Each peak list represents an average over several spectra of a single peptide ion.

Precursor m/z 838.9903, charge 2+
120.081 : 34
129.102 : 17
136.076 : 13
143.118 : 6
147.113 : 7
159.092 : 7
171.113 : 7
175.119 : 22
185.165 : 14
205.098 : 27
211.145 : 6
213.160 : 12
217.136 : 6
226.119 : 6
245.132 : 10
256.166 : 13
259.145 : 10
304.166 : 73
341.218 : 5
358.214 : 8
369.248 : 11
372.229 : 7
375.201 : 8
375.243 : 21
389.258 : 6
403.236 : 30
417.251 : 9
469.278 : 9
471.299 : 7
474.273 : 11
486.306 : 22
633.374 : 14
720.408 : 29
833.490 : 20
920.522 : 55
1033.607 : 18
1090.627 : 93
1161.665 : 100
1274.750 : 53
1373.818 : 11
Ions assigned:
imm(F): 120.081
GL-CO internal: 143.118
GL internal: 171.113
y(1): 175.119
VI-CO internal: 185.165
b(2): 205.098
VI internal: 213.160
FP-CO internal: 217.136
FP internal: 245.132
GVV internal: 256.166
b(3): 304.166
VIAG internal: 341.218
GVVI internal: 369.248
y(3)-NH3: 372.229
a(4): 375.243
b(4): 403.236
y(4)-NH3: 469.278
y(4): 486.306
y(5): 633.374
y(6): 720.408
y(7): 833.490
y(8): 920.522
y(9): 1033.607
y(10): 1090.627
y(11): 1161.665
y(12): 1274.750
y(13): 1373.818
Top hit: FGVVIAGLSISFPTLR, 99%
Modifications: none; Chemical formula: C80H129N19O20

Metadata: The sample material stems from Escherichia coli. Fragmentation type: HCD.